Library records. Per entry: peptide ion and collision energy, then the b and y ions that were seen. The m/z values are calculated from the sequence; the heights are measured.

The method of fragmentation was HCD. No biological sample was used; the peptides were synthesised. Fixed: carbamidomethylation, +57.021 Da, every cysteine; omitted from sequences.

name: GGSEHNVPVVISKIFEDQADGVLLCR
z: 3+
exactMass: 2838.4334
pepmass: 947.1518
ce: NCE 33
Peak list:
> <p m="175.119" h="13"/> [y1]
> <p m="202.082" h="2"/> [b3]
> <p m="335.150" h="14"/> [y2]
> <p m="389.678" h="8"/> [b8^2]
> <p m="439.212" h="7"/> [b9^2]
> <p m="448.234" h="13"/> [y3]
> <p m="468.184" h="26"/> [b5]
> <p m="488.746" h="9"/> [b10^2]
> <p m="545.288" h="3"/> [b11^2]
> <p m="561.318" h="18"/> [y4]
> <p m="582.227" h="44"/> [b6]
> <p m="588.804" h="1"/> [b12^2]
> <p m="652.852" h="2"/> [b13^2]
> <p m="660.386" h="5"/> [y5]
> <p m="681.295" h="100"/> [b7]
> <p m="709.394" h="14"/> [b14^2]
> <p m="717.408" h="71"/> [y6]
> <p m="778.348" h="4"/> [b8]
> <p m="782.928" h="4"/> [b15^2]
> <p m="832.427" h="30"/> [y14^2]
> <p m="832.435" h="30"/> [y7]
> <p m="847.449" h="2"/> [b16^2]
> <p m="875.943" h="6"/> [y15^2]
> <p m="877.416" h="28"/> [b9]
> <p m="903.472" h="27"/> [y8]
> <p m="904.963" h="4"/> [b17^2]
> <p m="932.485" h="5"/> [y16^2]
> <p m="976.485" h="39"/> [b10]
> <p m="982.019" h="2"/> [y17^2]
> <p m="1031.530" h="30"/> [y9]
> <p m="1080.080" h="20"/> [y19^2]
> <p m="1089.569" h="27"/> [b11]
> <p m="1129.614" h="5"/> [y20^2]
> <p m="1146.557" h="33"/> [y10]
> <p m="1176.601" h="10"/> [b12]
> <p m="1186.636" h="3"/> [y21^2]
> <p m="1275.600" h="30"/> [y11]
> <p m="1304.696" h="4"/> [b13]
> <p m="1422.668" h="57"/> [y12]
> <p m="1535.752" h="23"/> [y13]
> <p m="1663.847" h="5"/> [y14]
> <p m="1750.879" h="6"/> [y15]
> <p m="1863.963" h="3"/> [y16]
$$$$

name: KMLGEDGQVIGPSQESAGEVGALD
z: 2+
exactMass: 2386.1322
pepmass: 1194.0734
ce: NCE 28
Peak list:
> <p m="247.129" h="8"/> [y2]
> <p m="373.227" h="4"/> [b3]
> <p m="375.187" h="5"/> [y4]
> <p m="474.256" h="14"/> [y5]
> <p m="559.291" h="7"/> [b5]
> <p m="674.318" h="11"/> [b6]
> <p m="731.339" h="5"/> [b7]
> <p m="731.357" h="5"/> [y8]
> <p m="785.383" h="6"/> [b15^2]
> <p m="818.389" h="6"/> [y9]
> <p m="828.898" h="2"/> [b16^2]
> <p m="859.398" h="15"/> [b8]
> <p m="864.417" h="4"/> [b17^2]
> <p m="892.928" h="5"/> [b18^2]
> <p m="947.432" h="3"/> [y10]
> <p m="957.449" h="12"/> [b19^2]
> <p m="958.466" h="46"/> [b9]
> <p m="1006.983" h="9"/> [b20^2]
> <p m="1035.494" h="9"/> [b21^2]
> <p m="1071.013" h="12"/> [b22^2]
> <p m="1071.550" h="100"/> [b10]
> <p m="1127.555" h="2"/> [b23^2]
> <p m="1128.572" h="19"/> [b11]
> <p m="1259.575" h="6"/> [y13]
> <p m="1312.657" h="3"/> [b13]
> <p m="1316.596" h="24"/> [y14]
> <p m="1429.681" h="3"/> [y15]
> <p m="1440.715" h="3"/> [b14]
$$$$

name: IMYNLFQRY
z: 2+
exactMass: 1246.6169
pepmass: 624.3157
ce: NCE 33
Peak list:
> <p m="182.081" h="1"/> [y1]
> <p m="245.132" h="28"/> [b2]
> <p m="307.158" h="1"/> [y4^2]
> <p m="338.182" h="10"/> [y2]
> <p m="408.195" h="3"/> [b3]
> <p m="466.241" h="18"/> [y3]
> <p m="502.253" h="1"/> [y7^2]
> <p m="522.238" h="5"/> [b4]
> <p m="613.309" h="54"/> [y4]
> <p m="635.322" h="2"/> [b5]
> <p m="726.393" h="31"/> [y5]
> <p m="840.436" h="62"/> [y6]
> <p m="1003.500" h="100"/> [y7]
> <p m="1134.540" h="24"/> [y8]
$$$$

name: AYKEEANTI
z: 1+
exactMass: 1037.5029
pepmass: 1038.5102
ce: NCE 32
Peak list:
> <p m="233.150" h="6"/> [y2]
> <p m="235.108" h="13"/> [b2]
> <p m="347.193" h="5"/> [y3]
> <p m="363.203" h="25"/> [b3]
> <p m="492.245" h="100"/> [b4]
> <p m="621.288" h="99"/> [b5]
> <p m="676.315" h="6"/> [y6]
> <p m="692.325" h="94"/> [b6]
> <p m="804.410" h="45"/> [y7]
> <p m="806.368" h="42"/> [b7]
> <p m="907.416" h="34"/> [b8]
$$$$

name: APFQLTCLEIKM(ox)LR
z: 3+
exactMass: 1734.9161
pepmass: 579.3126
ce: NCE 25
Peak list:
> <p m="169.097" h="27"/> [b2]
> <p m="175.119" h="2"/> [y1]
> <p m="282.170" h="1"/> [y4^2]
> <p m="288.203" h="1"/> [y2]
> <p m="316.166" h="10"/> [b3]
> <p m="338.712" h="13"/> [y5^2]
> <p m="403.234" h="2"/> [y6^2]
> <p m="435.238" h="4"/> [y3]
> <p m="444.224" h="9"/> [b4]
> <p m="459.776" h="2"/> [y7^2]
> <p m="539.791" h="8"/> [y8^2]
> <p m="557.308" h="6"/> [b5]
> <p m="563.333" h="9"/> [y4]
> <p m="590.315" h="44"/> [y9^2]
> <p m="646.857" h="76"/> [y10^2]
> <p m="658.356" h="2"/> [b6]
> <p m="676.417" h="7"/> [y5]
> <p m="710.886" h="63"/> [y11^2]
> <p m="781.409" h="1"/> [b13^2]
> <p m="784.420" h="100"/> [y12^2]
> <p m="805.460" h="6"/> [y6]
> <p m="818.387" h="4"/> [b7]
> <p m="832.947" h="8"/> [y13^2]
> <p m="918.544" h="2"/> [y7]
> <p m="931.471" h="2"/> [b8]
> <p m="1060.513" h="4"/> [b9]
> <p m="1078.575" h="2"/> [y8]
> <p m="1173.597" h="1"/> [b10]
> <p m="1179.622" h="2"/> [y9]
> <p m="1292.707" h="1"/> [y10]
$$$$

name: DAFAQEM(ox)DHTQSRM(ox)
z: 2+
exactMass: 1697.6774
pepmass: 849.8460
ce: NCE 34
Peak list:
> <p m="166.053" h="11"/> [y1]
> <p m="187.071" h="24"/> [b2]
> <p m="322.154" h="9"/> [y2]
> <p m="334.140" h="100"/> [b3]
> <p m="405.177" h="41"/> [b4]
> <p m="409.186" h="21"/> [y3]
> <p m="519.211" h="6"/> [y8^2]
> <p m="533.235" h="12"/> [b5]
> <p m="537.245" h="23"/> [y4]
> <p m="583.732" h="7"/> [y9^2]
> <p m="638.293" h="36"/> [y5]
> <p m="647.761" h="13"/> [y10^2]
> <p m="662.278" h="11"/> [b6]
> <p m="683.280" h="22"/> [y11^2]
> <p m="756.814" h="12"/> [y12^2]
> <p m="767.323" h="14"/> [b13^2]
> <p m="775.352" h="37"/> [y6]
> <p m="890.378" h="21"/> [y7]
> <p m="1037.414" h="11"/> [y8]
> <p m="1294.515" h="5"/> [y10]
$$$$

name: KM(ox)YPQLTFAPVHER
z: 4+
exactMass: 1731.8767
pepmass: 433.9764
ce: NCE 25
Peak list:
> <p m="175.119" h="8"/> [y1]
> <p m="221.114" h="4"/> [y3^2]
> <p m="268.630" h="5"/> [b4^2]
> <p m="276.138" h="4"/> [b2]
> <p m="285.821" h="3"/> [y7^3]
> <p m="304.162" h="5"/> [y2]
> <p m="319.174" h="76"/> [y5^2]
> <p m="319.503" h="7"/> [y8^3]
> <p m="332.660" h="19"/> [b5^2]
> <p m="354.693" h="49"/> [y6^2]
> <p m="389.202" h="1"/> [b6^2]
> <p m="428.227" h="100"/> [y7^2]
> <p m="432.235" h="4"/> [y11^3]
> <p m="439.201" h="44"/> [b3]
> <p m="439.726" h="5"/> [b7^2]
> <p m="441.220" h="19"/> [y3]
> <p m="478.751" h="39"/> [y8^2]
> <p m="486.589" h="2"/> [y12^3]
> <p m="535.293" h="15"/> [y9^2]
> <p m="536.254" h="13"/> [b4]
> <p m="540.289" h="10"/> [y4]
> <p m="637.342" h="89"/> [y5]
> <p m="664.312" h="44"/> [b5]
> <p m="708.379" h="35"/> [y6]
> <p m="777.396" h="8"/> [b6]
> <p m="855.447" h="12"/> [y7]
> <p m="878.444" h="2"/> [b7]
> <p m="956.495" h="2"/> [y8]
$$$$

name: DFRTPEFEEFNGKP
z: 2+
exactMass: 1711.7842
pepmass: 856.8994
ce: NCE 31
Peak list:
> <p m="116.071" h="32"/> [y1]
> <p m="244.166" h="23"/> [y2]
> <p m="263.103" h="8"/> [b2]
> <p m="301.187" h="10"/> [y3]
> <p m="419.204" h="24"/> [b3]
> <p m="447.211" h="7"/> [b7^2]
> <p m="511.733" h="16"/> [b8^2]
> <p m="520.251" h="26"/> [b4]
> <p m="576.254" h="12"/> [b9^2]
> <p m="735.320" h="11"/> [b12^2]
> <p m="746.347" h="51"/> [b6]
> <p m="799.386" h="51"/> [y13^2]
> <p m="893.415" h="41"/> [b7]
> <p m="1022.458" h="50"/> [b8]
> <p m="1151.500" h="100"/> [b9]
> <p m="1298.569" h="32"/> [b10]
> <p m="1412.612" h="34"/> [b11]
> <p m="1469.633" h="18"/> [b12]
$$$$

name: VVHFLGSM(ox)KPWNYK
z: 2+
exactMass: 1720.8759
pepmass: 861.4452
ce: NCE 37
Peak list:
> <p m="147.113" h="11"/> [y1]
> <p m="310.176" h="10"/> [y2]
> <p m="336.203" h="100"/> [b3]
> <p m="424.219" h="17"/> [y3]
> <p m="483.271" h="21"/> [b4]
> <p m="596.355" h="6"/> [b5]
> <p m="610.298" h="6"/> [y4]
> <p m="653.377" h="3"/> [b6]
> <p m="707.351" h="59"/> [y5]
> <p m="762.377" h="3"/> [y12^2]
> <p m="835.446" h="7"/> [y6]
> <p m="1126.535" h="6"/> [y9]
> <p m="1239.619" h="6"/> [y10]
> <p m="1386.688" h="4"/> [y11]
$$$$

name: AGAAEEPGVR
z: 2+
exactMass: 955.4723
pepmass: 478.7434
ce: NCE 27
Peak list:
> <p m="129.066" h="25"/> [b2]
> <p m="175.119" h="8"/> [y1]
> <p m="200.103" h="59"/> [b3]
> <p m="271.140" h="21"/> [b4]
> <p m="331.209" h="4"/> [y3]
> <p m="343.677" h="3"/> [y6^2]
> <p m="379.196" h="14"/> [y7^2]
> <p m="400.183" h="9"/> [b5]
> <p m="414.714" h="11"/> [y8^2]
> <p m="428.262" h="96"/> [y4]
> <p m="443.225" h="4"/> [y9^2]
> <p m="529.225" h="8"/> [b6]
> <p m="557.304" h="58"/> [y5]
> <p m="686.347" h="100"/> [y6]
> <p m="757.384" h="71"/> [y7]
> <p m="782.368" h="1"/> [b9]
> <p m="828.421" h="15"/> [y8]
> <p m="885.442" h="9"/> [y9]
$$$$